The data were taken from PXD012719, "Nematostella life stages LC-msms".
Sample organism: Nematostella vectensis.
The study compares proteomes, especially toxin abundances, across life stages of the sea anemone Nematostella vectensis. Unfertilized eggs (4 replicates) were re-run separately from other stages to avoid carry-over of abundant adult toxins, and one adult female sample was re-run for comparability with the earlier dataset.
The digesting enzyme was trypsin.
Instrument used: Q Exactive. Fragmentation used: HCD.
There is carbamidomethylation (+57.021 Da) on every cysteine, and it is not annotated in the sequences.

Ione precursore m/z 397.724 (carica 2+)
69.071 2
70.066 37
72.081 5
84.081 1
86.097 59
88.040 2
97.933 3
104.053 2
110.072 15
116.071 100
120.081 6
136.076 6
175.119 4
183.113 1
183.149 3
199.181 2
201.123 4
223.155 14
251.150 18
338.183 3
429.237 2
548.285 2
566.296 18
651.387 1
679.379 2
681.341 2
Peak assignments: [(116.071, "y1"), (251.150, "b2"), (338.183, "b3"), (566.296, "b5"), (679.379, "b6"), (548.285, "b5-H2O"), (223.155, "a2"), (651.387, "a6"), (183.113, "IS-H2O internal"), (201.123, "IS internal"), (429.237, "ISLD internal"), (70.066, "P immonium"), (86.097, "L/I immonium"), (88.040, "D immonium"), (110.072, "H immonium")]
Suggested sequence: HISLDIP, probability 90%
Mods: none | Formula: C36H59N9O11 | Calculated mass: 793.4334 Da | Matched intensity: 89% | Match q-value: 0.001 | Source protein: Vitellogenin (NEMVEDRAFT_v1g205229, A7S177) | Location: 1051-1057 | Measured neutral mass: 793.433 Da